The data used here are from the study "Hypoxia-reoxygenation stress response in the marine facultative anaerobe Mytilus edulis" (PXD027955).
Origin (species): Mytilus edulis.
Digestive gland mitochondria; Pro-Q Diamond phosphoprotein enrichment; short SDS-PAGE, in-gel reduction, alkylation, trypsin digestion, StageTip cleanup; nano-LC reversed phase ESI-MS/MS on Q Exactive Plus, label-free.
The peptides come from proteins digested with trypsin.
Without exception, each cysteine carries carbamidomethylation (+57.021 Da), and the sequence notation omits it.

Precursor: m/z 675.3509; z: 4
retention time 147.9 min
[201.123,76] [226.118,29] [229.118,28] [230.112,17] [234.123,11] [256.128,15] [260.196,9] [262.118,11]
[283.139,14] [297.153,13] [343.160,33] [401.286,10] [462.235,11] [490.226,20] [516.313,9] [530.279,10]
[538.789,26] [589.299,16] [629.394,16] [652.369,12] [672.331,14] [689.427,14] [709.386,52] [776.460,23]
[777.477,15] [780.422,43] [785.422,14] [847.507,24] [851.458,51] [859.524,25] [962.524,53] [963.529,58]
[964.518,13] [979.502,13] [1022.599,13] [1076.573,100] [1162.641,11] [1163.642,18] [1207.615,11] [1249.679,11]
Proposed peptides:
  DLNFVTISSTLATQMPQAAGSAYALK 90%
Mods: none | Molecular formula: C119H192N30O39S | Mass error: +2.3 ppm | Backbone bonds with an ion: 11 of 25 | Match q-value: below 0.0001 | Precursor neutral mass: 2697.374 Da
Ion assignments: 201.123 (a2), 226.118 (int. PQ), 229.118 (b2), 230.112 (int. TQ), 234.123 (int. NF-28), 260.196 (y2), 262.118 (int. NF), 297.153 (int. PQA), 343.160 (b3), 462.235 (a4), 490.226 (b4), 530.279 (y11-17^2), 538.789 (y11^2), 589.299 (b5), 652.369 (y6), 672.331 (b6-18), 709.386 (y7), 780.422 (y8), 785.422 (b7-18), 851.458 (y9), 1076.573 (y11), 1207.615 (y12)
Likely co-fragmented peptide: VSSIDAFLDLIR (2+, m/z 674.88): 401.286 (y3), 516.313 (y4), 629.394 (y5), 776.460 (y6), 847.507 (y7), 962.524 (y8), 1162.641 (y10), 1249.679 (y11)